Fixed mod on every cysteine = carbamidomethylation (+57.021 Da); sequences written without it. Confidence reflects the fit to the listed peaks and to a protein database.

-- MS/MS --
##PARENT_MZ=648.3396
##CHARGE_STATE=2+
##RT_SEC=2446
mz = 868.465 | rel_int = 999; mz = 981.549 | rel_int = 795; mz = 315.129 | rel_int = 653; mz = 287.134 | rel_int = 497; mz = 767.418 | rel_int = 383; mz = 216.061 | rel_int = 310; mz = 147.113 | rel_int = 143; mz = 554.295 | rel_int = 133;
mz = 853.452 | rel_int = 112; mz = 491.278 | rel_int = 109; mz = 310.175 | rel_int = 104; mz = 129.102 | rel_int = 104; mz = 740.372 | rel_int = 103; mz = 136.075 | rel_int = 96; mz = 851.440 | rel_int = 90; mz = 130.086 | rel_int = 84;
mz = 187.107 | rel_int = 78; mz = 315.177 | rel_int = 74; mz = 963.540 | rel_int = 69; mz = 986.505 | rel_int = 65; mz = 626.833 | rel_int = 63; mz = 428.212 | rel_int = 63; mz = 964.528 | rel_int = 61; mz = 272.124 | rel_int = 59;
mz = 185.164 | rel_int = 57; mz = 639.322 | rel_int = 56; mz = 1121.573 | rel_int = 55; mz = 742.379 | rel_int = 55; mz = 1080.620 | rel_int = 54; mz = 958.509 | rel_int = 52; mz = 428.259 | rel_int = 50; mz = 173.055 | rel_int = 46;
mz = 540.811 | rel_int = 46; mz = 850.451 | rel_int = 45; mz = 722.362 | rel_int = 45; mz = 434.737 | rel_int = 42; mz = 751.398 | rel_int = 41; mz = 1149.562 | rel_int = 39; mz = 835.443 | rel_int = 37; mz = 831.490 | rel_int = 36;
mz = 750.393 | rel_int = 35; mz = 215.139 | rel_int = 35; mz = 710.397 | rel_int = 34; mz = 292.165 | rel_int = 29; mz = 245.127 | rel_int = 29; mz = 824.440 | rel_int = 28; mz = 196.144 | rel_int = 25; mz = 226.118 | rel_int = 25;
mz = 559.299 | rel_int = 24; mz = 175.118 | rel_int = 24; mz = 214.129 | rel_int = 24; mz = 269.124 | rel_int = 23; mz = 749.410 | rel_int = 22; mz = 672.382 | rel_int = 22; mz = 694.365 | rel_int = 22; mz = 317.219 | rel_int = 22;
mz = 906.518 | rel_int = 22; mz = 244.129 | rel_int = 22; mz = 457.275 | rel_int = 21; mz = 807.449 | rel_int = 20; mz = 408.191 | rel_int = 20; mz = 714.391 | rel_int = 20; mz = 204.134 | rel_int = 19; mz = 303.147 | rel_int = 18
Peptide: [+43.0058]-GDVLTGRPFYK
Chance of being right: 0.99
Other candidates: none close
Modified residues: carbamylation on the N-terminus
Chemical formula: C59H90N16O17
Protein: Fibrillin-2 (FBN2, P35556)
Residues: 1062-1072
Taxon: Homo sapiens
Order taken from the database: G1-D2, P8-F9
Interpreted peaks:
129.10	y1-H2O
130.09	y1-NH3
136.08	imm(Y)
147.11	y1
214.13	GR internal
215.14	LT internal
216.06	b2
245.13	PF internal
287.13	a3
292.17	y2-H2O
310.18	y2
315.13	b3
315.18	TGR internal
408.19	PFY internal
428.21	b4
428.26	LTGR internal
434.74	y7++
491.28	y8++
540.81	y9++
554.30	y4
710.40	y5
714.39	a7
742.38	b7
750.39	y6-NH3
767.42	y6
850.45	y7-H2O
851.44	y7-NH3
868.47	y7
958.51	a9
963.54	y8-H2O
964.53	y8-NH3
981.55	y8
986.51	b9
1080.62	y9
1121.57	a10
1149.56	b10

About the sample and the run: Material from Homo sapiens was analysed. Experimental condition: clinical group: histologically normal; time: fetal; material: testis; extract: basic reversed-phase peptide fractionation; method: basic reversed-phase fractionation, LTQ Orbitrap Elite; fraction: 07. Proteolysis was carried out with trypsin. Spectra were acquired by HCD fragmentation.